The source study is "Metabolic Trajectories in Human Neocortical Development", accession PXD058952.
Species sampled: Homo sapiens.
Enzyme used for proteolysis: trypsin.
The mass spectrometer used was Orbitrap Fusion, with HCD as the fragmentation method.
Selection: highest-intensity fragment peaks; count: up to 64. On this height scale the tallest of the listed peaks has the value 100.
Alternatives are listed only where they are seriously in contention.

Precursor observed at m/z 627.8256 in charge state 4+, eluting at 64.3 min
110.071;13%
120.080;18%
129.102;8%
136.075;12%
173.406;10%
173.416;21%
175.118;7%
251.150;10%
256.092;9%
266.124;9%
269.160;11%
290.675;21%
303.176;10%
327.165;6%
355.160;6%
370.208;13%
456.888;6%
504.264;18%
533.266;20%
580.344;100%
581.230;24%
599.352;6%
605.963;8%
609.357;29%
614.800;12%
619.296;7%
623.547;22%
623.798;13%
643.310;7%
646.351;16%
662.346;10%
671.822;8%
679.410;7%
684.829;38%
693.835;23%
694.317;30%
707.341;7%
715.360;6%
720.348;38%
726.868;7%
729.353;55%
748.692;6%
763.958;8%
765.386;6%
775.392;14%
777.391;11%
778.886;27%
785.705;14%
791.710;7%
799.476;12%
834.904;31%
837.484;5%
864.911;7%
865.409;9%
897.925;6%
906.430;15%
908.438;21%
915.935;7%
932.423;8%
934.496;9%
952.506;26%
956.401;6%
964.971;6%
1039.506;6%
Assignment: LHGVHQHYQGAGTAVN[+0.9840]GTVPLTHI - 0.99
Modified residues: deamidation on N16
Formula: C111H170N34O33
Mass error: +2.5 ppm
Bond coverage: 12 of 23
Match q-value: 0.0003
Organism: Homo sapiens
Neutral mass: 2507.273 Da
Order not fixed by the main ion series: L1-H2, G3-A11, P20-L21, H23-I24
Peak assignments:
110.071: Imm-H
136.075: Imm-Y
251.150: b2+
266.124: internal-HQ
269.160: y2+
290.675: y5++
370.208: y3+
580.344: y5+
614.800: b11++
643.310: b12++
679.410: y6+
684.829: b13-H2O++
693.835: b13++
720.348: b14-H2O++
729.353: b14++
778.886: b15++
837.484: y8+
864.911: b17++
865.409: b17++ M+1
906.430: b18-H2O++
934.496: y9-H2O+
952.506: y9+
964.971: b19++